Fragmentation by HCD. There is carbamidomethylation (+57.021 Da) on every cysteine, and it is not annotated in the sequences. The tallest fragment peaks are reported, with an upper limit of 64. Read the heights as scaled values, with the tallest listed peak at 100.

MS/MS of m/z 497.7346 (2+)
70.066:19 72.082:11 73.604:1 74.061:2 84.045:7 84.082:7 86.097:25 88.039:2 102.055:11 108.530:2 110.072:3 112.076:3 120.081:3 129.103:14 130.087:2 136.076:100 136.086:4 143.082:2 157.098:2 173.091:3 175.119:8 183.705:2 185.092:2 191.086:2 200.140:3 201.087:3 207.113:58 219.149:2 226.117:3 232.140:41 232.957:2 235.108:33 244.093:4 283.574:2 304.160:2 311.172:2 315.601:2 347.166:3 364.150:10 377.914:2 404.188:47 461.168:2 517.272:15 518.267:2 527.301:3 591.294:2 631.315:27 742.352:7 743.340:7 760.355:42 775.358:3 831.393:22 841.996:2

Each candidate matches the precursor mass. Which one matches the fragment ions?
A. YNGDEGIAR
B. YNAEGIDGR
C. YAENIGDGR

Option C.

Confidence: 99%
Assigned peaks:
mz,ion
175.119,y1
232.140,y2
347.166,y3
404.188,y4
517.272,y5
631.315,y6
760.355,y7
831.393,y8
235.108,b2
364.150,b3
742.352,y7-H2O
743.340,y7-NH3
461.168,b4-NH3
207.113,a2
173.091,internal AE-CO
201.087,internal AE
244.093,internal EN
84.045,E-H2O immonium
86.097,L/I immonium
88.039,D immonium
102.055,E immonium
136.076,Y immonium